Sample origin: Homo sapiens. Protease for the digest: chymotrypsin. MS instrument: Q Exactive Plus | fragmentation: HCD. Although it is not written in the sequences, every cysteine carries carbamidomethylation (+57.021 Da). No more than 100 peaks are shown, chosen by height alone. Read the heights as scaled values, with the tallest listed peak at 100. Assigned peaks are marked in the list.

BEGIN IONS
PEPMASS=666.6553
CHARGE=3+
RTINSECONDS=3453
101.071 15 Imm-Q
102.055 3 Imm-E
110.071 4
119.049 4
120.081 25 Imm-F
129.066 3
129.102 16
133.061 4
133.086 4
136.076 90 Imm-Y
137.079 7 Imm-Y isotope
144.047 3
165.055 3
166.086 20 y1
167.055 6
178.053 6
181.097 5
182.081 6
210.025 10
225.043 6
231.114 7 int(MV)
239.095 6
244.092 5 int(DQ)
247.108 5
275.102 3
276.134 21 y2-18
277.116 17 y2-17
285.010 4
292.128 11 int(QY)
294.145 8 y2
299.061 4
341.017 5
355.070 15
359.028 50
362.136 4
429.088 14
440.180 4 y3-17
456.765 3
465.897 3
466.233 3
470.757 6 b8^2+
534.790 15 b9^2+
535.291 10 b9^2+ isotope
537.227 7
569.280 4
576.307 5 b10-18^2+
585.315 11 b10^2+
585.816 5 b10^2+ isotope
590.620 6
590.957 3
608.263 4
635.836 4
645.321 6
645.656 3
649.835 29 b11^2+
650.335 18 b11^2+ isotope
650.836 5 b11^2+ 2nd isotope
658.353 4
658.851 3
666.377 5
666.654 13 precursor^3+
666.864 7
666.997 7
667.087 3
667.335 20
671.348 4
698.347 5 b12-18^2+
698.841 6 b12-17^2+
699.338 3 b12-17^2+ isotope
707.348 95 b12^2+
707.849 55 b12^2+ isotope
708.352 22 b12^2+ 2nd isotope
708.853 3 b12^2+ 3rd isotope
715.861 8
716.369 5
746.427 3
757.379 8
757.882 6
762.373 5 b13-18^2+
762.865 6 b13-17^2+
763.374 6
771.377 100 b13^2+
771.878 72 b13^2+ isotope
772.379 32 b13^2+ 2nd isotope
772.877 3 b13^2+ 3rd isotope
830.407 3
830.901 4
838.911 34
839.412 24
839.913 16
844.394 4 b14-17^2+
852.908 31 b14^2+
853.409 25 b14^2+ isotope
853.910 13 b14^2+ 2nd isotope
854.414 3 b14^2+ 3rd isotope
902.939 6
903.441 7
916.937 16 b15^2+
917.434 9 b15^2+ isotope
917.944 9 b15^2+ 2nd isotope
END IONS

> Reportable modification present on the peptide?
Nope.

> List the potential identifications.
RTQRPAMVQTEDQYQF, 99%

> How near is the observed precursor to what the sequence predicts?
We calculate m/z 666.6548, so the error is +0.8 ppm.

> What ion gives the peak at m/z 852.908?
Ion b14^2+ is the peak at m/z 852.908: the first 14 residues (RTQRPAMVQTEDQY), charge 2+.